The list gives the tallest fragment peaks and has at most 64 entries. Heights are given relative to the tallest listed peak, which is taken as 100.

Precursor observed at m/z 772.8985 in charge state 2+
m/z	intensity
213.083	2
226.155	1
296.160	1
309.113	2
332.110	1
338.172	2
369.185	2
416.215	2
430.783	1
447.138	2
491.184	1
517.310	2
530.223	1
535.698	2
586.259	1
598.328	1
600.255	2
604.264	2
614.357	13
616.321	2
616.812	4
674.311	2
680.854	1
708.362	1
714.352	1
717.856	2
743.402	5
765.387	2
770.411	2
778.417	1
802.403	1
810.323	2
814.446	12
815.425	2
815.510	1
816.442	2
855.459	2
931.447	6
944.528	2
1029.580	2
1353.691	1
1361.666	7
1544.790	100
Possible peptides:
1. LAESDSKAEPQTIR	90%
Modifications: none
Elemental formula: C64H109N19O25
Theoretical neutral mass: 1543.7842 Da
Explained intensity: 73%
Bonds covered: 7 of 13
Stretches of unproven order: L1-A2, S4-D5, S6-K7, Q11-R14
Peak labels:
ion	m/z
b3-H2O	296.160
ESD internal	332.110
SKAE internal	416.215
y4	517.310
y5	614.357
y11++	616.321
y12++	680.854
y6	743.402
b8	802.403
y7	814.446
b9	931.447
y9	1029.580
prec	1544.790

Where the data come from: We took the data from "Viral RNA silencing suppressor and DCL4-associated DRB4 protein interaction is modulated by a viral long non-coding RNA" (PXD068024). In terms of species, the sample is from Nicotiana benthamiana. Agroinfiltrated leaves; biotin 200 µM for 6 h; RIPA lysis, desalting, streptavidin bead enrichment, on-bead trypsin digestion; nanoElute 2 with timsTOF Pro 2, DDA. Anti-Flag immunoprecipitation runs on Q Exactive Plus. Experimental condition: material: leaf; treatment: TurboID-EYFP-p14 (bait); extract: streptavidin enrichment of biotinylated proteins; dose: 200 µM biotin; time: 40 h post-infiltration plus 6 h biotin; method: timsTOF Pro 2, DDA. Proteins were digested with trypsin.